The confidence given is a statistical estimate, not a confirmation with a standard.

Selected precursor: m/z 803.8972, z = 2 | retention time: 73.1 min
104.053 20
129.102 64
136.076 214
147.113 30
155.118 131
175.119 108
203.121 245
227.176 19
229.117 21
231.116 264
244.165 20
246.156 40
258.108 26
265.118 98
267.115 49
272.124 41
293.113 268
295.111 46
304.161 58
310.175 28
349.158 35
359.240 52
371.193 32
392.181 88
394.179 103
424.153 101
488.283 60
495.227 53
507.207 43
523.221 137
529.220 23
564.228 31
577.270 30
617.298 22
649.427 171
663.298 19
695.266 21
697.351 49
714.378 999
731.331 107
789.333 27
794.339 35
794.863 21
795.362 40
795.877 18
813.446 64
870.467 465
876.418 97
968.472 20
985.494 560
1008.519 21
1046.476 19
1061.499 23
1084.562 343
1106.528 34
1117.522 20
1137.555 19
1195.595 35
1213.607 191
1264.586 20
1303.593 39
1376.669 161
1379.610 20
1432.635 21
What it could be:
  VMYEVDGVPEELAR (99%)
Mods: none; Elemental formula: C70H111N17O24S; Calculated mass: 1605.7709 Da; Error: +5.6 ppm; Explained intensity: 80%; Cleavages seen: 11 of 13; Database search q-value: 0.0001; Protein: Large ribosomal subunit protein uL16 (rplP, Q9KNZ1); Location: 101-114; Precursor neutral mass: 1605.780 Da; Stretches of unproven order: V1-M2, P9-E10
Peaks accounted for: 104.053 (M immonium) | 136.076 (Y immonium) | 175.119 (y1) | 203.121 (a2) | 229.117 (internal EV) | 231.116 (b2) | 246.156 (y2) | 265.118 (internal YE-CO) | 267.115 (internal MY-CO) | 272.124 (internal VDG) | 293.113 (internal YE) | 295.111 (internal MY) | 359.240 (y3) | 371.193 (internal VDGV) | 392.181 (internal YEV) | 394.179 (b3) | 424.153 (internal MYE) | 488.283 (y4) | 495.227 (a4) | 507.207 (internal YEVD) | 523.221 (b4) | 697.351 (y6-NH3) | 714.378 (y6) | 794.339 (b7) | 813.446 (y7) | 870.467 (y8) | 968.472 (y9-NH3) | 985.494 (y9) | 1084.562 (y10) | 1195.595 (y11-H2O) | 1213.607 (y11) | 1376.669 (y12)

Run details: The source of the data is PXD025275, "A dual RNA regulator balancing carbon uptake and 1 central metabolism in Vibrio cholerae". This sample is of Vibrio cholerae O1 biovar El Tor str. N16961 origin. Peptides were produced with trypsin as the protease. Fragmentation by HCD; spectra measured on Q Exactive Plus.